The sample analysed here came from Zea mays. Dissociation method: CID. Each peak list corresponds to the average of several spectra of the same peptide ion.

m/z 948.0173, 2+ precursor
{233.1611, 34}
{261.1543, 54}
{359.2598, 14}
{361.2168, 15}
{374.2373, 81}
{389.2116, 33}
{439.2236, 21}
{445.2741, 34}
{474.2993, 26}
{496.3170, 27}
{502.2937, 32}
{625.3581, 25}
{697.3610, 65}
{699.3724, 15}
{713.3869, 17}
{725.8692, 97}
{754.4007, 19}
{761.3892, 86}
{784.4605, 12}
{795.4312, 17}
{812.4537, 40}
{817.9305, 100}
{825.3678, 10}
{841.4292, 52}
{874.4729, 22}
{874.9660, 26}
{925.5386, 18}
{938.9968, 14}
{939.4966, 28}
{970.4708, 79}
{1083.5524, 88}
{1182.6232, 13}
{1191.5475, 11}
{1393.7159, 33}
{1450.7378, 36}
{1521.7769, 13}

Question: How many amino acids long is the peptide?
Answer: The peptide has 17 residues.

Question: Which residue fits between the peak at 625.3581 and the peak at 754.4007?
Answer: For a gap of 129.0426, the match is glutamate (E), with residue mass 129.0426.

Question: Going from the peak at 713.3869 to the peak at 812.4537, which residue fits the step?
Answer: Observed 99.0668, residue mass 99.0684, matched to valine (V).

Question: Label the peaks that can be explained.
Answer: [(359.2598, "y3"), (496.3170, "y4"), (625.3581, "y5"), (754.4007, "y6"), (841.4292, "y7"), (970.4708, "y8"), (1083.5524, "y9"), (1182.6232, "y10"), (1393.7159, "y12"), (697.3610, "y12^2"), (1450.7378, "y13"), (725.8692, "y13^2"), (1521.7769, "y14"), (761.3892, "y14^2"), (817.9305, "y15^2"), (874.4729, "y16^2"), (261.1543, "b2"), (374.2373, "b3"), (445.2741, "b4"), (502.2937, "b5"), (713.3869, "b7"), (812.4537, "b8"), (925.5386, "b9"), (795.4312, "b8-NH3"), (233.1611, "a2"), (474.2993, "a5"), (784.4605, "a8"), (938.9968, "prec-H2O^2"), (939.4966, "prec-NH3^2"), (874.9660, "y16^2 iso1")]

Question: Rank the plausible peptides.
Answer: FLLAGPNVIESEEHVLK
Estimated probability: 99%
Runners-up: n/a

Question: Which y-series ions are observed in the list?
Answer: y3, y4, y5, y6, y7, y8, y9, y10, y12, y13, y14, y15 and y16.

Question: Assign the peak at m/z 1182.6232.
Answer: What appears at m/z 1182.6232 is y10, namely the last 10 residues (VIESEEHVLK), charge 1+.